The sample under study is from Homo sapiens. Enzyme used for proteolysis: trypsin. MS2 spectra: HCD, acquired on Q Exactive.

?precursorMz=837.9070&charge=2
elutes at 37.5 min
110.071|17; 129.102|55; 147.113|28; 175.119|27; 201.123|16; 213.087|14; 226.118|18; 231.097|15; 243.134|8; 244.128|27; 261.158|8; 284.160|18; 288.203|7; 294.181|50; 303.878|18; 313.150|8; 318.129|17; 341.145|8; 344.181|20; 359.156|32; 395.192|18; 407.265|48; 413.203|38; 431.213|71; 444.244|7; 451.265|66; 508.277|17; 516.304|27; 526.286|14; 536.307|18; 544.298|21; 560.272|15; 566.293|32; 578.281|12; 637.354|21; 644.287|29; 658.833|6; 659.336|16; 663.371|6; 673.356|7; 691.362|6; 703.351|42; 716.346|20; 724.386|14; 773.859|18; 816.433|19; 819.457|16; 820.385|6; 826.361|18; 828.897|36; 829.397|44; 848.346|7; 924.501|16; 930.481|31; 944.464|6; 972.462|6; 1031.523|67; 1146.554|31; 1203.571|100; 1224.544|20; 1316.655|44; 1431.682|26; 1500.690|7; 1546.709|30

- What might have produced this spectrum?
  #1 KDDLGDTNLHDYLR 0.99

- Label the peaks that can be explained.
  110.071 = imm. H, 175.119 = y1, 226.118 = b2-H2O, 244.128 = b2, 288.203 = y2, 341.145 = b3-H2O, 359.156 = b3, 451.265 = y3, 566.293 = y4, 644.287 = b6, 658.833 = y11(2+), 703.351 = y5, 716.346 = y12(2+), 773.859 = y13(2+), 816.433 = y6, 828.897 = prec-H2O(2+), 829.397 = prec-NH3(2+), 930.481 = y7, 944.464 = a9, 972.462 = b9, 1031.523 = y8, 1146.554 = y9, 1203.571 = y10, 1224.544 = b11, 1316.655 = y11, 1431.682 = y12, 1500.690 = b13, 1546.709 = y13

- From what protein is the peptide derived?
  GTPase IMAP family member 4 (GIMAP4, Q9NUV9), residues 156 to 169.

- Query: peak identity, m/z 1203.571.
  The peak at m/z 1203.571 is the ion y10, which here means the last 10 residues (GDTNLHDYLR), charge 1+.

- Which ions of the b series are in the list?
  b2, b3, b6, b9, b11 and b13.

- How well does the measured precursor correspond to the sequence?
  We calculate m/z 837.9077, so the error is -0.9 ppm.